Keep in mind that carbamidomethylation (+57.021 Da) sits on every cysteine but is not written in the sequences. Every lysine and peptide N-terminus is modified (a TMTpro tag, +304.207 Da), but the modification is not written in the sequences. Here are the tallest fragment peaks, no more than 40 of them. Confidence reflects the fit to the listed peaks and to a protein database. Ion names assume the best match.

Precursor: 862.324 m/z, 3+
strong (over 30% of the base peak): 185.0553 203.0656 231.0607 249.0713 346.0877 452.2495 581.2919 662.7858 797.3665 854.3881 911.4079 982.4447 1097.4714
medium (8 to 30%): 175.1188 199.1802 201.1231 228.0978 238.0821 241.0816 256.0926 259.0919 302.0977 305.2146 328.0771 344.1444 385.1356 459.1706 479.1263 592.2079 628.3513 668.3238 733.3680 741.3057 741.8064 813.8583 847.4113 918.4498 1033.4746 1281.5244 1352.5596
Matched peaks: [(231.0607, "y2-18"), (797.3665, "b4"), (249.0713, "y2"), (982.4447, "b7"), (911.4079, "b6"), (581.2919, "b2"), (854.3881, "b5"), (346.0877, "y3-18"), (1097.4714, "b8"), (452.2495, "b1"), (668.3238, "b3"), (459.1706, "internal-LDDD"), (733.3680, "b4-64"), (918.4498, "b7-64"), (1281.5244, "b10-98"), (1352.5596, "b11-98"), (847.4113, "b6-64"), (302.0977, "internal-ADD"), (344.1444, "internal-LDD"), (592.2079, "y5"), (479.1263, "y4"), (305.2146, "whole tag"), (1033.4746, "b8-64"), (259.0919, "internal-EE"), (241.0816, "internal-EE-18")]
Top hit: M[Oxidation]ESEGGADDS[Phospho]AEEGDLLDDDD
Probability correct: 0.99
Modifications: oxidation on M1 and phosphorylation on S10
Elemental formula: C91[13C]7H151N22[15N]2O53PS
Calculated mass: 2583.9492 Da
Bond coverage: 11 of 20
Precursor neutral mass: 2583.950 Da
Cleavage: one end was not made by the enzyme

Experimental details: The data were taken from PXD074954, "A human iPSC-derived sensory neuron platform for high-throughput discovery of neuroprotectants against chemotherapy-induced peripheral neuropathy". The sample originates from Homo sapiens. Digestion of the proteins employed trypsin. The mass spectrometer used was Orbitrap Ascend, with HCD as the fragmentation method.